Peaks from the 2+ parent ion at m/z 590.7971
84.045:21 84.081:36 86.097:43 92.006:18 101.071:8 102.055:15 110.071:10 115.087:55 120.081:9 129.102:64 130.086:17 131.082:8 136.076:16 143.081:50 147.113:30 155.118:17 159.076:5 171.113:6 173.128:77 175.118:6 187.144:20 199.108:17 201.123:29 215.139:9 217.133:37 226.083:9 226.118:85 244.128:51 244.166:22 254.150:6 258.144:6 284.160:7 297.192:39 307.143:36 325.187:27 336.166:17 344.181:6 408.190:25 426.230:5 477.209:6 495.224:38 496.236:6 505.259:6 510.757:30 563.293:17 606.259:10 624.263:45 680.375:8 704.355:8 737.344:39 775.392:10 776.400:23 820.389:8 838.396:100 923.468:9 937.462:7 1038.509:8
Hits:
1. AATVTLESTC(cam)K 0.99
Modified residues: carbamidomethylation on C10; Formula: C48H85N13O19S; Intensity explained: 74%; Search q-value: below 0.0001; Protein match: Uncharacterized protein (PANT1444_LOCUS8245, A0A7S0EGA8); Organism: Phaeocystis antarctica; Observed mass: 1179.580 Da; Order not shown by the fragments: none
Peak annotations: {"y7": 838.40, "b3-18": 226.12, "internal-TV-28": 173.13, "y1-18": 129.10, "a2": 115.09, "b3": 244.13, "b2": 143.08, "y5": 624.26, "Imm-L/I": 86.10, "y6": 737.34, "y4": 495.22, "Imm-K-17": 84.08, "y2": 307.14, "y1": 147.11, "y9-18^2": 510.76, "internal-TV": 201.12, "b4-18": 325.19, "y3": 408.19, "Imm-E-18": 84.05, "internal-TL-28": 187.14, "y1-17": 130.09, "Imm-E": 102.06, "y5-18": 606.26, "internal-TL": 215.14, "y7-18": 820.39, "y9": 1038.51, "y8": 937.46, "y4-18": 477.21, "internal-TLE": 344.18, "b5-18": 426.23}

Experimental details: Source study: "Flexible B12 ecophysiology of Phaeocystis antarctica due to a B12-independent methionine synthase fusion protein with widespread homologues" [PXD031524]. The sample was taken from Phaeocystis antarctica. The protein sample was treated with trypsin for digestion. What were the spectra measured on? Q Exactive.